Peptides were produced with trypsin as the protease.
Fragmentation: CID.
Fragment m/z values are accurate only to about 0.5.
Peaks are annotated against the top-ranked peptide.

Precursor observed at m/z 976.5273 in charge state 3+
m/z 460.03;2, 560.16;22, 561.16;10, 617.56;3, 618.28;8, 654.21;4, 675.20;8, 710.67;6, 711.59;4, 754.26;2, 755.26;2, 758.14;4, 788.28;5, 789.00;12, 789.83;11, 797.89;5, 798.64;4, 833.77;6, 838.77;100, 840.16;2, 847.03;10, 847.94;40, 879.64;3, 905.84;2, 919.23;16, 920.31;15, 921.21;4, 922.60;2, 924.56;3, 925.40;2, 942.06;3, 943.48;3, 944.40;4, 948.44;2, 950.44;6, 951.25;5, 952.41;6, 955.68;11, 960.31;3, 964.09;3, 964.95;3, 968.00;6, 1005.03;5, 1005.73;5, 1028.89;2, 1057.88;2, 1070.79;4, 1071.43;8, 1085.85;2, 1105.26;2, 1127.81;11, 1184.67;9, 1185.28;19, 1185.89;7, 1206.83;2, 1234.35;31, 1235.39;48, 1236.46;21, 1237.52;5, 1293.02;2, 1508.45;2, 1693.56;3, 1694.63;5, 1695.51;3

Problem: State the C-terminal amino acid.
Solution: Lysine, written K.

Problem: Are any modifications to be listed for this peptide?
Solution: Yes. What should be reported: a TMT 6/10/11-plex tag on the N-terminus and a TMT 6/10/11-plex tag on K21.

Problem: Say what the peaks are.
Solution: 460.03: b6^2 | 560.16: y3 | 561.16: y3 M+1 | 618.28: y8^2 | 654.21: b9^2 | 675.20: y4 | 797.89: b12^2 | 838.77: b13-18^2 or b13-17^2 | 847.94: b13^2 | 919.23: b6 | 1005.03: y15^2 | 1184.67: b18^2 | 1234.35: y8 | 1235.39: y19^2 | 1693.56: b13

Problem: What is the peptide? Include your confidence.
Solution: (+229.16)-DINPHIPQYISSVPWYIDPSK(+229.16) (99%)